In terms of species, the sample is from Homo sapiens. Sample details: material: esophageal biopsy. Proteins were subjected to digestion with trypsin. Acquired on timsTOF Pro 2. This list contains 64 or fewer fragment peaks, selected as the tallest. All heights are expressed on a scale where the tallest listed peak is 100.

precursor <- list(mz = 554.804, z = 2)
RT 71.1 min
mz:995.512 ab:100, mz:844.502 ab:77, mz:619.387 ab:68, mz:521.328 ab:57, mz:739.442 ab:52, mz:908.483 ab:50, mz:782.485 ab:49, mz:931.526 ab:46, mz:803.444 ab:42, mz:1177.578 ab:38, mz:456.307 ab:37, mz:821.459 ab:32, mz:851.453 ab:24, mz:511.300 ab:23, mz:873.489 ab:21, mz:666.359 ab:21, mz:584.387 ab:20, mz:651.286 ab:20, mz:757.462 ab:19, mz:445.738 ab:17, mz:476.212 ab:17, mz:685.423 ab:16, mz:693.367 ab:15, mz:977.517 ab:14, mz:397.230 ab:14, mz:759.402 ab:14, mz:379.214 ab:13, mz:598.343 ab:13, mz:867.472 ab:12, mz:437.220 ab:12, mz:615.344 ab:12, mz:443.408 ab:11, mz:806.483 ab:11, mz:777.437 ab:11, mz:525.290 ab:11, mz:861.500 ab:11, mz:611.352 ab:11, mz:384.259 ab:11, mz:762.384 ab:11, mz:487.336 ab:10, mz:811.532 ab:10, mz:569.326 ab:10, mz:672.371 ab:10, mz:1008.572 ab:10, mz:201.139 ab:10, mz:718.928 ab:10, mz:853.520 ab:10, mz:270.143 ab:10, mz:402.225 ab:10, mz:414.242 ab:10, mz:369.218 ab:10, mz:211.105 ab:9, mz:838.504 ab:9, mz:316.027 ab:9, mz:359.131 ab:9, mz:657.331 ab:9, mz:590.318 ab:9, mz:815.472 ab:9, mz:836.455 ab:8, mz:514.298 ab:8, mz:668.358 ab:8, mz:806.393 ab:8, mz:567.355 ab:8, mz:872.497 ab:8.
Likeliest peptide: LSSW(+15.99)VLLM(+15.99)K
Est. probability: 0.90
Elemental formula: C51H85N11O14S
Share of listed intensity explained: 30%
Matched peaks:
mz:995.512 ab:100 label:y8, mz:844.502 ab:77 label:none, mz:619.387 ab:68 label:y5, mz:521.328 ab:57 label:none, mz:739.442 ab:52 label:none, mz:908.483 ab:50 label:y7, mz:782.485 ab:49 label:none, mz:931.526 ab:46 label:y8-CH4SO, mz:803.444 ab:42 label:none, mz:1177.578 ab:38 label:none, mz:456.307 ab:37 label:none, mz:821.459 ab:32 label:y6, mz:851.453 ab:24 label:none, mz:511.300 ab:23 label:none, mz:873.489 ab:21 label:none, mz:666.359 ab:21 label:none, mz:584.387 ab:20 label:none, mz:651.286 ab:20 label:none, mz:757.462 ab:19 label:y6-CH4SO, mz:445.738 ab:17 label:y7-H2O(2+), mz:476.212 ab:17 label:int. SSW(+15.99)V, mz:685.423 ab:16 label:none, mz:693.367 ab:15 label:none, mz:977.517 ab:14 label:y8-H2O, mz:397.230 ab:14 label:none, mz:759.402 ab:14 label:none, mz:379.214 ab:13 label:none, mz:598.343 ab:13 label:none, mz:867.472 ab:12 label:none, mz:437.220 ab:12 label:none, mz:615.344 ab:12 label:none, mz:443.408 ab:11 label:none, mz:806.483 ab:11 label:none, mz:777.437 ab:11 label:none, mz:525.290 ab:11 label:none, mz:861.500 ab:11 label:none, mz:611.352 ab:11 label:none, mz:384.259 ab:11 label:none, mz:762.384 ab:11 label:none, mz:487.336 ab:10 label:none, mz:811.532 ab:10 label:none, mz:569.326 ab:10 label:none, mz:672.371 ab:10 label:none, mz:1008.572 ab:10 label:none, mz:201.139 ab:10 label:none, mz:718.928 ab:10 label:none, mz:853.520 ab:10 label:none, mz:270.143 ab:10 label:b3-H2O, mz:402.225 ab:10 label:none, mz:414.242 ab:10 label:none, mz:369.218 ab:10 label:none, mz:211.105 ab:9 label:none, mz:838.504 ab:9 label:none, mz:316.027 ab:9 label:none, mz:359.131 ab:9 label:none, mz:657.331 ab:9 label:none, mz:590.318 ab:9 label:none, mz:815.472 ab:9 label:b7, mz:836.455 ab:8 label:none, mz:514.298 ab:8 label:none, mz:668.358 ab:8 label:none, mz:806.393 ab:8 label:none, mz:567.355 ab:8 label:none, mz:872.497 ab:8 label:none.